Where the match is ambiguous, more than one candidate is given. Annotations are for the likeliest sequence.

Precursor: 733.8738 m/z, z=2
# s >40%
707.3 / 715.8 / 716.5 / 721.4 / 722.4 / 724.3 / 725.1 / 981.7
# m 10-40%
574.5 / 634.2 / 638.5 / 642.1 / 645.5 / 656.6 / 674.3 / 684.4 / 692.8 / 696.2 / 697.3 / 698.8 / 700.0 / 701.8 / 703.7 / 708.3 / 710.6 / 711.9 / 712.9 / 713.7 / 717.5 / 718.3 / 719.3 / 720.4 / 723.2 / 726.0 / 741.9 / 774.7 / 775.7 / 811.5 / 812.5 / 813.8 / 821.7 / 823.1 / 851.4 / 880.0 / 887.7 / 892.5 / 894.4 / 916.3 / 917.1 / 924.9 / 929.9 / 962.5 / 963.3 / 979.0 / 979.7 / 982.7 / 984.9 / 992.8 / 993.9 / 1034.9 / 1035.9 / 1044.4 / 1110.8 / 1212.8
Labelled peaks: 710.6 y6 | 811.5 y7 +T | 981.7 y9 +GL | 1110.8 y10 +E | 642.1 y12(2+) +AT | 698.8 y13(2+) +L | 656.6 b7 | 638.5 b7-H2O | 725.1 precursor-H2O(2+) | 982.7 y9 iso1
Putative IDs:
#1 ALATEGLTSEFAEK | confident, 99%
Mass error: +2.0 ppm
Intensity explained: 21%
Bond coverage: 6 of 13
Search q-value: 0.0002
Source protein: Ribosome maturation factor RimM PRC barrel domain-containing protein (SELMODRAFT_451035, D8QPF5)
Measured neutral mass: 1465.733 Da
Residues the ladder does not order: A3-T4, G6-L7, S9-K14

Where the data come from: The material is from Selaginella moellendorffii. Recorded for this sample: run type: fraction series; material: green tissue; extract: native protein extract, size exclusion chromatography; fraction: SEC fraction 23. The proteins were cleaved with trypsin. The experiment used Orbitrap Fusion Lumos as its mass spectrometer. Fragments were measured at unit resolution, so match them within 0.5 m/z.